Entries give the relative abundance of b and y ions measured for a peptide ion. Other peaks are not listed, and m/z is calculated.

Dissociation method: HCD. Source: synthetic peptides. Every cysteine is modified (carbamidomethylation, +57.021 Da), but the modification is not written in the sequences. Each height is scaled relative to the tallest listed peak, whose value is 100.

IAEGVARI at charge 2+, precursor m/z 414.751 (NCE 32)
132.102	7	y1
185.128	37	b2
288.203	5	y2
359.240	13	y3
458.309	7	y4
515.330	54	y5
644.373	97	y6
697.399	3	b7
715.410	100	y7

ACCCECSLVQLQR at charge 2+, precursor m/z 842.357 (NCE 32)
175.119	28	y1
232.075	40	b2
303.178	39	y2
392.106	19	b3
416.262	53	y3
544.320	100	y4
552.136	5	b4
643.389	63	y5
646.808	2	y10(2+)
681.179	7	b5
726.823	5	y11(2+)
756.473	31	y6
843.505	62	y7
1003.535	90	y8
1041.326	3	b8
1132.578	64	y9
1140.394	3	b9
1292.609	60	y10
1452.639	49	y11

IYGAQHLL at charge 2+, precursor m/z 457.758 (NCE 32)
132.102	7	y1
245.186	8	y2
277.155	20	b2
334.176	9	b3
335.669	2	b6(2+)
382.245	84	y3
401.216	5	y7(2+)
405.213	1	b4
510.303	10	y4
533.272	2	b5
581.341	10	y5
638.362	100	y6
670.331	55	b6
783.415	4	b7
801.425	61	y7

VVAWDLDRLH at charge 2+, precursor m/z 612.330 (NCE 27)
156.077	100	y1
199.144	49	b2
269.161	8	y2
270.181	23	b3
425.262	11	y3
477.743	23	y7(2+)
478.253	11	b8(2+)
513.262	68	y8(2+)
540.289	16	y4
562.796	18	y9(2+)
571.287	4	b5
653.373	28	y5
768.400	54	y6
954.479	42	y7
955.500	19	b8
1025.516	75	y8
1068.584	18	b9

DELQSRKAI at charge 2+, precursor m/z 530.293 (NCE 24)
132.102	8	y1
203.139	17	y2
245.077	59	b2
331.234	6	y3
351.716	12	y6(2+)
358.161	21	b3
408.259	100	y7(2+)
429.227	11	b7(2+)
464.746	96	b8(2+)
472.780	91	y8(2+)
487.335	4	y4
574.367	40	y5
702.426	47	y6
729.353	9	b6
815.510	22	y7
857.448	16	b7
928.485	3	b8

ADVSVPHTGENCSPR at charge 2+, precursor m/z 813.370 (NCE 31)
187.071	5	b2
272.172	3	y2
286.140	11	b3
359.204	2	y3
373.172	21	b4
472.240	3	b5
497.235	5	b10(2+)
529.228	15	y9(2+)
577.754	57	y10(2+)
633.277	5	y5
670.804	3	y12(2+)
720.338	8	y13(2+)
762.320	2	y6
819.341	15	y7
920.389	27	y8
1057.448	8	y9
1154.501	100	y10
1253.569	3	y11
1340.601	2	y12